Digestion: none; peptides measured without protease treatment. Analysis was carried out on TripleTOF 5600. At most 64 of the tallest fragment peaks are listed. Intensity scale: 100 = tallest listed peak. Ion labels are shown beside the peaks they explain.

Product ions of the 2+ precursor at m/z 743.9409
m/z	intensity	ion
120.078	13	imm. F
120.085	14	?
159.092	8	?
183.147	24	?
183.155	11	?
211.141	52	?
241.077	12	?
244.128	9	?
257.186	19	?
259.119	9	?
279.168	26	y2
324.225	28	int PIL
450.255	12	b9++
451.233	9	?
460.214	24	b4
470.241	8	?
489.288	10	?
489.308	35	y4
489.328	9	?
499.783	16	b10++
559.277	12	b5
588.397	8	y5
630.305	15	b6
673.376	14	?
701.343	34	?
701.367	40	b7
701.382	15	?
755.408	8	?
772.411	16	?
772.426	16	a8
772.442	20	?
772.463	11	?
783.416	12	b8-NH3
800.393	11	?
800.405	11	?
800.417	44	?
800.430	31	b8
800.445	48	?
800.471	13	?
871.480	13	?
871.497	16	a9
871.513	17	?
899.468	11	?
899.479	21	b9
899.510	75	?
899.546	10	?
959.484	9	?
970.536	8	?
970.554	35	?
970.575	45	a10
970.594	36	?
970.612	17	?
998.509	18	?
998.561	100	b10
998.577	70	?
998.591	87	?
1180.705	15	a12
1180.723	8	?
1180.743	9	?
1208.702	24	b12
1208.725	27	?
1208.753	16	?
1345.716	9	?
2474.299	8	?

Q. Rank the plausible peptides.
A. RSTDVAAVVVPILF
Conf.: very high

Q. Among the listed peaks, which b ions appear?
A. b4, b5, b6, b7, b8, b9, b10 and b12.

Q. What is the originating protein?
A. Sortilin-related receptor (SORL1, Q92673), residues 2132 to 2145.

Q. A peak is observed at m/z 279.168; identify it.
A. The signal at m/z 279.168 corresponds to y2, namely the last 2 residues (LF), charge 1+.

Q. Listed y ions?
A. y2, y4 and y5.